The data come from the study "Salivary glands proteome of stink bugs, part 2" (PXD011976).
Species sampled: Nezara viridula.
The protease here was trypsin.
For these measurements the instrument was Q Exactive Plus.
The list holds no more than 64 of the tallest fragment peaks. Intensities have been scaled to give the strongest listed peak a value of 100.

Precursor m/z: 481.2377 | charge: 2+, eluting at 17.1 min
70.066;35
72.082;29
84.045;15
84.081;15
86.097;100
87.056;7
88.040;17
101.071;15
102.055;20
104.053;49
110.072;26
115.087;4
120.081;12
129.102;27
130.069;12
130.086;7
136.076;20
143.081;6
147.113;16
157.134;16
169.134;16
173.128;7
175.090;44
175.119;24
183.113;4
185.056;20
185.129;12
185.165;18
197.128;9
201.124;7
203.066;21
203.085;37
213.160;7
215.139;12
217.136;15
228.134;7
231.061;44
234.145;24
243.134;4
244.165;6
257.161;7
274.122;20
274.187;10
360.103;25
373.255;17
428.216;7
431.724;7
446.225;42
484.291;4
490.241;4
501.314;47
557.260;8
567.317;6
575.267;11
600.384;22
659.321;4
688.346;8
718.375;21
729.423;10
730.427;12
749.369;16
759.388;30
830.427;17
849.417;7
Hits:
1) MAALEPDSK	99%
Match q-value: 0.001
Neutral mass: 960.461 Da
Cleavage: one end was not made by the enzyme
Residues whose order the peaks leave open: P6-D7
Peaks accounted for: 86.097 = L/I immonium, 104.053 = M immonium, 175.090 = a2, 446.225 = y4, 203.085 = b2, 70.066 = P immonium, 759.388 = y7, 129.102 = y1-H2O, 234.145 = y2, 274.122 = b3, 102.055 = E immonium, 88.040 = D immonium, 830.427 = y8, 147.113 = y1, 84.045 = E-H2O immonium, 84.081 = K-NH3 immonium, 575.267 = y5, 688.346 = y6, 557.260 = y5-H2O, 130.086 = y1-NH3, 428.216 = y4-H2O